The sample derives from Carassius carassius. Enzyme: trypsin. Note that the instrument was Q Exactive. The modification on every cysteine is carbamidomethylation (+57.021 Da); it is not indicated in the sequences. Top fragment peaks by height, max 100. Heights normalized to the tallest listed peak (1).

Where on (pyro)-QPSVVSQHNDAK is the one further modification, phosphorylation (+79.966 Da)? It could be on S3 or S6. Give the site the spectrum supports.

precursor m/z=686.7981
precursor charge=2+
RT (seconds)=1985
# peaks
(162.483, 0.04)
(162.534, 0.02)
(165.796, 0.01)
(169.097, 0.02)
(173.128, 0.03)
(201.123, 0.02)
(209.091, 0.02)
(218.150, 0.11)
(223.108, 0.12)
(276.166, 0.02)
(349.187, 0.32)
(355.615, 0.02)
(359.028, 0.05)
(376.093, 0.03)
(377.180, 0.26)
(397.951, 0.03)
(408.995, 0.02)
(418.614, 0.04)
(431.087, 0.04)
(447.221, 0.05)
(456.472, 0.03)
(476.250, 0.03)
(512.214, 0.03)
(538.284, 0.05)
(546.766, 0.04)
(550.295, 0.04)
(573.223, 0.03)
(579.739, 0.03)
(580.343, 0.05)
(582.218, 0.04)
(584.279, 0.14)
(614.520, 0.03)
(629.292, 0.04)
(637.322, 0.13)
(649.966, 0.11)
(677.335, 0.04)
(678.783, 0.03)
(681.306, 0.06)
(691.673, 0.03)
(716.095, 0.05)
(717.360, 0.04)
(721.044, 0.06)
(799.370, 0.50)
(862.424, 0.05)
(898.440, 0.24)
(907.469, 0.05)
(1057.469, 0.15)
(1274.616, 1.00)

Answer: S3 ((pyro)-QPS(ph)VVSQHNDAK). The fragment evidence, b3 at 376.093, y7 at 799.370 and y8 at 898.440, agrees with S3 but not with S6.

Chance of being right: 0.99
Identified fragments: {"y7": 799.370, "b4-H3PO4": 377.180, "y8": 898.440, "b10-H3PO4": 1057.469, "y5": 584.279, "y2": 218.150, "y4": 447.221, "b5-H3PO4": 476.250, "b3": 376.093, "b2": 209.091, "y2-NH3": 201.123}